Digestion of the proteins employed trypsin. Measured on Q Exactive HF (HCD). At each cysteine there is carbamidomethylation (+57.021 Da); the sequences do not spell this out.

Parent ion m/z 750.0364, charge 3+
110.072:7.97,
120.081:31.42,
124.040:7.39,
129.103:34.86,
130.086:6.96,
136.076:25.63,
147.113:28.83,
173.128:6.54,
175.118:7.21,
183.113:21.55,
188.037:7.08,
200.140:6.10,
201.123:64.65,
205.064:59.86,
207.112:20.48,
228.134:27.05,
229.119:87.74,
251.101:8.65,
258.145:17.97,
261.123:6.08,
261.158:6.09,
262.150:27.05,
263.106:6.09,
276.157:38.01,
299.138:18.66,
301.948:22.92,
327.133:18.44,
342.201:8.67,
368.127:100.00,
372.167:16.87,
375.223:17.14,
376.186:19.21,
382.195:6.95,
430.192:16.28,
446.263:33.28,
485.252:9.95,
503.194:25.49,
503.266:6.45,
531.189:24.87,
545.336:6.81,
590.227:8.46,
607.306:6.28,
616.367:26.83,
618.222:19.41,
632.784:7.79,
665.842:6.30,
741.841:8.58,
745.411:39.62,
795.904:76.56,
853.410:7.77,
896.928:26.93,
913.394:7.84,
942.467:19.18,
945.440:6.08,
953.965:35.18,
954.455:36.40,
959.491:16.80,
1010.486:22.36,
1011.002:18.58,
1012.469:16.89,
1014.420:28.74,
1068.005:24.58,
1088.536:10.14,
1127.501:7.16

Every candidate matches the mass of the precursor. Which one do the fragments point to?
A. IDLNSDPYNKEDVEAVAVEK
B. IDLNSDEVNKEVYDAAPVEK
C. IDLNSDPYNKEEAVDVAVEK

Answer: A (IDLNSDPYNKEDVEAVAVEK). The b and y ions that match come to 18 for A, 11 for B and 16 for C.

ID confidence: 0.99
Annotated peaks: 129.103 y1-18, 130.086 y1-17, 136.076 imm(Y), 147.113 y1, 200.140 internal-LN-28, 201.123 a2, 228.134 internal-LN, 229.119 b2, 258.145 y2-18, 261.123 internal-PY, 276.157 y2, 342.201 b3, 375.223 y3, 430.192 internal-DLNS, 446.263 y4, 545.336 y5, 616.367 y6, 665.842 y12^2, 745.411 y7, 795.904 y14^2, 853.410 y15^2, 896.928 y16^2, 942.467 y9-17, 945.440 y17-17^2, 953.965 y17^2, 959.491 y9, 1010.486 y18^2, 1068.005 y19^2, 1088.536 y10